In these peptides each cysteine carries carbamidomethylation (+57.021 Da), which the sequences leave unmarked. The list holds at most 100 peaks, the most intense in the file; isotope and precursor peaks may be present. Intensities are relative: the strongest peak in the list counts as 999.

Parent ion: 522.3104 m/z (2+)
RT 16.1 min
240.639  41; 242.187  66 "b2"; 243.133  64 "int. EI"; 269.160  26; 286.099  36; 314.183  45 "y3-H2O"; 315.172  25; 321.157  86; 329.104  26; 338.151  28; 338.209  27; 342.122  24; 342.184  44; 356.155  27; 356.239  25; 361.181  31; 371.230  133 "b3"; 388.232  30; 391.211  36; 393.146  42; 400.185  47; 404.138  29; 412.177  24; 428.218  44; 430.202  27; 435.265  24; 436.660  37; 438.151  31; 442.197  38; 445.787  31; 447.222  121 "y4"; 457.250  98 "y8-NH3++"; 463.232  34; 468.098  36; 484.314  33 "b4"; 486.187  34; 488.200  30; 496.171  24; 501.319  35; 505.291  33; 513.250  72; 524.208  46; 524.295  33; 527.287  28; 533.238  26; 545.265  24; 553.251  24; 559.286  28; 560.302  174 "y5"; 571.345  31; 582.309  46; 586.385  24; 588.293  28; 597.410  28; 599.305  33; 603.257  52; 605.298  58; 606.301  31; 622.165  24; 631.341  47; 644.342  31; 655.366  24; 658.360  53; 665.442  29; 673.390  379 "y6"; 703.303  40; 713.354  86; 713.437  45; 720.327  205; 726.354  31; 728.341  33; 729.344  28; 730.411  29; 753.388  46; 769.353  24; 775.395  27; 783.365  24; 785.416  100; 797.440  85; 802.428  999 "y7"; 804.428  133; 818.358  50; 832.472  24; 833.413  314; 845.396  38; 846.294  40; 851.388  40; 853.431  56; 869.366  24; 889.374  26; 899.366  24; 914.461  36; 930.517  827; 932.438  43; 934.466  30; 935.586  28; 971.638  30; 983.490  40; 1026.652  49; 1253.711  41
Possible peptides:
1. IKEIIDQGK, 0.99
Elemental formula: C46H82N12O15
Calculated mass: 1042.6023 Da
Mass error: +3.8 ppm
Share of listed intensity explained: 31%
Precursor neutral mass: 1042.606 Da
Stretches of unproven order: I1-K2, D6-K9

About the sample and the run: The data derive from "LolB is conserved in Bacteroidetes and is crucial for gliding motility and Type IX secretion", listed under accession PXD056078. This sample is of Flavobacterium johnsoniae origin. The protease used was trypsin. Instrument: timsTOF Pro.